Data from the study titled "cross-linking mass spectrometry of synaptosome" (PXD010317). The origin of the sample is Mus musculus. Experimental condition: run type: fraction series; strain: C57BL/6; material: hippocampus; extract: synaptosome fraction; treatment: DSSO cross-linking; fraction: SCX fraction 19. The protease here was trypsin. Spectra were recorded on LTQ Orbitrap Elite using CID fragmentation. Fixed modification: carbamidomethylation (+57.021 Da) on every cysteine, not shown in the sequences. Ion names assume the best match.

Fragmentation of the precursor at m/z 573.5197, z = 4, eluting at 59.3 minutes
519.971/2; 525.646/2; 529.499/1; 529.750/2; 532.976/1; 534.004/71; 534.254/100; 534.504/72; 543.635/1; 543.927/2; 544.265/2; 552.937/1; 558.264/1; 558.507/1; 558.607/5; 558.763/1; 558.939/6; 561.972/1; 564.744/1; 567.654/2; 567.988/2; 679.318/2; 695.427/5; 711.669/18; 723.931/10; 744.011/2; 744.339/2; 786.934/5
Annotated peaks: 679.318 = y18^3+ | 711.669 = y19^3+ +P | 534.004 = y19^4+ | 544.265 = b11^2+ | 534.254 = y19^4+ M+1 | 534.504 = y19^4+ M+2
Candidate peptides:
1. ASPGSSREDISRPCQSWAGSR, 60%